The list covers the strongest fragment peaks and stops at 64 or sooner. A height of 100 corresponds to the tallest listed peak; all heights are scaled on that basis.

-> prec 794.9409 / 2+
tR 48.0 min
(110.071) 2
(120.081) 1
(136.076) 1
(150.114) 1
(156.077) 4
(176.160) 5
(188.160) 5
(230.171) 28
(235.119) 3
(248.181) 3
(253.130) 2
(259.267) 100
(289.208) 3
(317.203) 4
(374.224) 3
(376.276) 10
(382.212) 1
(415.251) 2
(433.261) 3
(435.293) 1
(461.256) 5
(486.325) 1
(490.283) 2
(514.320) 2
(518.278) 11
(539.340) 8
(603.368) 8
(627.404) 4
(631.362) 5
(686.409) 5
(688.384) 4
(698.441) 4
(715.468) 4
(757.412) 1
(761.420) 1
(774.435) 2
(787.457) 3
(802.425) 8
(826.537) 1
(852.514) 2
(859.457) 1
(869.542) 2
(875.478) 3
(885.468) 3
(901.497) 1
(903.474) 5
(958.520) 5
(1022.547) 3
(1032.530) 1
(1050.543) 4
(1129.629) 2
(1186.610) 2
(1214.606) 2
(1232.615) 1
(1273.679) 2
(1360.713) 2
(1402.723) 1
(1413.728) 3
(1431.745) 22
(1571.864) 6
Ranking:
- (tmt)-SGSGIGNTFYK(tmt) (0.99)
PTMs: a TMT 6/10/11-plex tag on the N-terminus and a TMT 6/10/11-plex tag on K11
Elemental formula: C66[13C]8H115N15[15N]2O21
Precursor error: +0.6 ppm
Cleavages seen: 10 of 10
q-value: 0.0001
Protein's organism: Bacillus subtilis
Measured neutral mass: 1587.867 Da
Interpreted peaks:
120.08,Imm-F
136.08,Imm-Y
230.17,tag ion
289.21,a1
317.20,b1
374.22,b2
376.28,y1
433.26,a3
461.26,b3
490.28,a4
518.28,b4
539.34,y2
603.37,a5
631.36,b5
686.41,y3
688.38,b6
774.44,a7
787.46,y4
802.43,b7
875.48,a8
885.47,b8-H2O
901.50,y5
903.47,b8
958.52,y6
1022.55,a9
1032.53,b9-H2O
1050.54,b9

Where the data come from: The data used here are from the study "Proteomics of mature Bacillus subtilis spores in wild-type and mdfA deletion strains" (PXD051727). Sample organism: Bacillus subtilis PY79. Sample details: strain: PY79; material: mature spores; extract: high pH reversed-phase peptide fraction; fraction: 5. The digesting enzyme was trypsin. Spectra were acquired on Orbitrap Fusion.